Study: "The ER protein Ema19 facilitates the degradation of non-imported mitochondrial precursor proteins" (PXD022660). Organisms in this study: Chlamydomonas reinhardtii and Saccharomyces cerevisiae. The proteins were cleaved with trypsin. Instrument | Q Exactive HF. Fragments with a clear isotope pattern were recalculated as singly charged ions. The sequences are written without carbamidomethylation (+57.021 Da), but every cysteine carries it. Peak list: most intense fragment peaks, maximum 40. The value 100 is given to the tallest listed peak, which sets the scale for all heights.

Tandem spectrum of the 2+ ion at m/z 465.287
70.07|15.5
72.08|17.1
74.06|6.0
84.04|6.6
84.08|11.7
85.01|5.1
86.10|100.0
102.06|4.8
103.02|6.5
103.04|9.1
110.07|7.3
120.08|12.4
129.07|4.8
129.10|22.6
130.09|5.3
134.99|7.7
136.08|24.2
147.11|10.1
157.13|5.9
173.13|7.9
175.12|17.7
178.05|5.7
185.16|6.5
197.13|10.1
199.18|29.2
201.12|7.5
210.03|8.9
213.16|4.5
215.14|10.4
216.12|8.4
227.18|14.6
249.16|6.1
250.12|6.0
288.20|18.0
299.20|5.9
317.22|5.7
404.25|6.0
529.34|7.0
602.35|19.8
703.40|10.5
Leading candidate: ILTPTSLGK 99%
Elemental formula: C42H76N10O13 | Cleavages seen: 5 of 8 | Source protein: Na(+)/H(+) antiporter (NHA1, Q99271) | Position in protein: 763-771 | Neutral mass: 928.559 Da | Residues whose order the peaks leave open: P4-T5, L7-G8
Peaks accounted for: y1 (147.11), y3 (317.22), y4 (404.25), y6 (602.35), y7 (703.40), b2 (227.18), y1-H2O (129.10), y1-NH3 (130.09), a2 (199.18), int(SL-CO) (173.13), int(LT-H2O) (197.13), int(SL) (201.12), int(LT) (215.14), imm. P (70.07), imm. T (74.06), imm. K-NH3 (84.08), imm. L/I (86.10)